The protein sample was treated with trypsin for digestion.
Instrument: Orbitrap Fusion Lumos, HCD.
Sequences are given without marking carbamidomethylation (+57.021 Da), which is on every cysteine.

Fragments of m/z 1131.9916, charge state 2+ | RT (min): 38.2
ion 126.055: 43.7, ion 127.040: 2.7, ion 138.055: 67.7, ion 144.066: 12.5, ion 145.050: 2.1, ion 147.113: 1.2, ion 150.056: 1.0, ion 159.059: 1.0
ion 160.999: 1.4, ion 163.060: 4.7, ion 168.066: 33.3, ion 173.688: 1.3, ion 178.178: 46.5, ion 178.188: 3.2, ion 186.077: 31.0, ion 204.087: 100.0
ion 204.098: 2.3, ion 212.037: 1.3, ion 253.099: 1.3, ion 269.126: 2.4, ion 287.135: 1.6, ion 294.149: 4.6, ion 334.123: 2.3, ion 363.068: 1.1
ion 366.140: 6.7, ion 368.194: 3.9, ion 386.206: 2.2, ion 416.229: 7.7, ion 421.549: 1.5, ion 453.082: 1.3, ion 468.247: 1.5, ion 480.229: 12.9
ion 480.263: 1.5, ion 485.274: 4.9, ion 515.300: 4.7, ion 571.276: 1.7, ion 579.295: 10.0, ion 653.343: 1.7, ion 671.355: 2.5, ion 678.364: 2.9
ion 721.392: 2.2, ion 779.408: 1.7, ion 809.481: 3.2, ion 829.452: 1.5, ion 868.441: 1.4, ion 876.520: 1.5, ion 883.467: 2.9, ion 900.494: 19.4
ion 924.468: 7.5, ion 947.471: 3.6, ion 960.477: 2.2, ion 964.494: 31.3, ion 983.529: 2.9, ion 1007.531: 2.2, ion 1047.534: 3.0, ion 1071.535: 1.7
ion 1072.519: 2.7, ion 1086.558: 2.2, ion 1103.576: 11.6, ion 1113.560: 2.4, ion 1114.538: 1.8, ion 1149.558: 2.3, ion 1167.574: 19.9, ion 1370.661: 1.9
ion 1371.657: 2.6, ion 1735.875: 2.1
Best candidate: N[Glycan:HexNAc4Hex3]ATVVWM[Oxidation]K
Match probability: 90%
Modifications: an N-glycan of composition HexNAc4Hex3 on N1 and oxidation on M7
Precursor error: +3.5 ppm
Matched intensity: 65%
Backbone bonds with an ion: 6 of 7
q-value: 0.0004
Precursor neutral mass: 2261.969 Da
Stretches of unproven order: N1-A2
Interpreted peaks: 147.113: y1 +K; 294.149: y2 +M[Oxidation]; 480.229: y3 +W; 579.295: y4 +V; 678.364: y5 +V; 779.408: y6 +T; 287.135: b3 +NAT; 386.206: b4 +V; 485.274: b5 +V; 671.355: b6 +W; 416.229: y3-CH4SO; 515.300: y4-CH4SO; 269.126: b3-H2O; 368.194: b4-H2O; 468.247: b5-NH3; 653.343: b6-H2O; 138.055: ox HexNAc fragment; 144.066: ox HexNAc fragment; 168.066: ox HexNAc-2H2O; 186.077: ox HexNAc-H2O; 204.087: ox HexNAc; 366.140: ox HexHexNAc; 964.494: Y0; 1167.574: Y1; 1370.661: Y2; 334.123: internal WM[Oxidation]; 1371.657: Y2 M+1